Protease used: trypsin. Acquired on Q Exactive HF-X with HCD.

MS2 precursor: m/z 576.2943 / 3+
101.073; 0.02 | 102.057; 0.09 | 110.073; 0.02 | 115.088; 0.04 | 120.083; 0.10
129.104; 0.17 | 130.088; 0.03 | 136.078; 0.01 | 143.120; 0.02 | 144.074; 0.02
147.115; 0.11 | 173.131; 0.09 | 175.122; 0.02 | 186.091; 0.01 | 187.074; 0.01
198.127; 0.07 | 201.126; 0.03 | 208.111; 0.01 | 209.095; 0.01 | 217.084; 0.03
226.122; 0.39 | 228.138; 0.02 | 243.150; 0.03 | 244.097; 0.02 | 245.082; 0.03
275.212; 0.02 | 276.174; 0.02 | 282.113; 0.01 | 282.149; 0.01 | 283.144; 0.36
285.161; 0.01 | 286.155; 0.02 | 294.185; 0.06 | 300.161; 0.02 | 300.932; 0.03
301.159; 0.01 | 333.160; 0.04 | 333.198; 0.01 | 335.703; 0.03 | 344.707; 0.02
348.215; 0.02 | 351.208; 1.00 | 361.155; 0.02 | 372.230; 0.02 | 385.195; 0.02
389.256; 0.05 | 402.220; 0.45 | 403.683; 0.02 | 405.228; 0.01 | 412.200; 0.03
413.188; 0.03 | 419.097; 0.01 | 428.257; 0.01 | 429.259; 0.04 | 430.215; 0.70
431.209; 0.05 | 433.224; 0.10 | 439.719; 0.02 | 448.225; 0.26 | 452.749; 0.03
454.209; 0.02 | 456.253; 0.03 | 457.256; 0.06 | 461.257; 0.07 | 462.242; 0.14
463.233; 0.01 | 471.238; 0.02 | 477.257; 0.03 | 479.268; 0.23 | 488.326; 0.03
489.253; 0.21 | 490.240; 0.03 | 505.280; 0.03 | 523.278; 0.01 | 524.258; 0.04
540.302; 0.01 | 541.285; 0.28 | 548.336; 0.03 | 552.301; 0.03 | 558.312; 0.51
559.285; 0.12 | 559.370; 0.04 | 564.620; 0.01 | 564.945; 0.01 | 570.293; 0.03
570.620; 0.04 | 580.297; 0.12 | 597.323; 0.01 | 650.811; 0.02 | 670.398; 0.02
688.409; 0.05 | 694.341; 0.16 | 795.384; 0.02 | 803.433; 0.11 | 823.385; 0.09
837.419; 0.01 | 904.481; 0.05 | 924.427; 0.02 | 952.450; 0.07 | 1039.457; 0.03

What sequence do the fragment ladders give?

Precursor at m/z 576.2943 and 3+, hence neutral mass 1725.861 Da.

y ladder, read from the C-terminal end, beginning with water plus a proton (19.018):
y1 147.115: +128.097 = K
y2 275.212: +128.097 = K
y3 389.256: +114.044 = N
y4 488.326: +99.070 = V
y5 559.370: +71.044 = A
y6 688.409: +129.039 = E
y7 803.433: +115.024 = D
y8 904.481: +101.048 = T
Mass difference, last y ion to MH+: 822.39 = an unresolved gap

b ions, from the N-terminus, starting at a proton (1.007):
b2 286.155: +285.148 = perhaps E + R, or V + W (order unknown)
b3 433.224: +147.069 = F
b4 580.297: +147.073 = F
b5 694.341: +114.044 = N
b6 823.385: +129.044 = E
b7 924.427: +101.042 = T
b8 1039.457: +115.030 = D

From these steps alone: [285.148 Da]FFNETDEAVNKK.

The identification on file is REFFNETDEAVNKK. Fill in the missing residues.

285.148 = RE (calculated 285.144)
Calculated mass 1725.832 Da; observed 1725.861 Da.

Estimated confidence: 99%
Ion assignments:
102.057 → Imm-E
120.083 → Imm-F
129.104 → y1-H2O
130.088 → y1-NH3
147.115 → y1
208.111 → b3-H2O^2+
275.212 → y2
282.149 → EAV-H2O internal
285.161 → AVN internal
286.155 → b2
300.161 → EAV internal
335.703 → y6-H2O^2+
344.707 → y6^2+
372.230 → y3-NH3
389.256 → y3
402.220 → y7^2+
403.683 → b6-NH3^2+
405.228 → a3
412.200 → b6^2+
433.224 → b3
452.749 → y8^2+
454.209 → b7-NH3^2+
488.326 → y4
524.258 → y13^3+
552.301 → a4
559.370 → y5
570.293 → prec-H2O^3+
570.620 → prec-NH3^3+
580.297 → b4
670.398 → y6-H2O
688.409 → y6
694.341 → b5
795.384 → a6
803.433 → y7
823.385 → b6
904.481 → y8
924.427 → b7
1039.457 → b8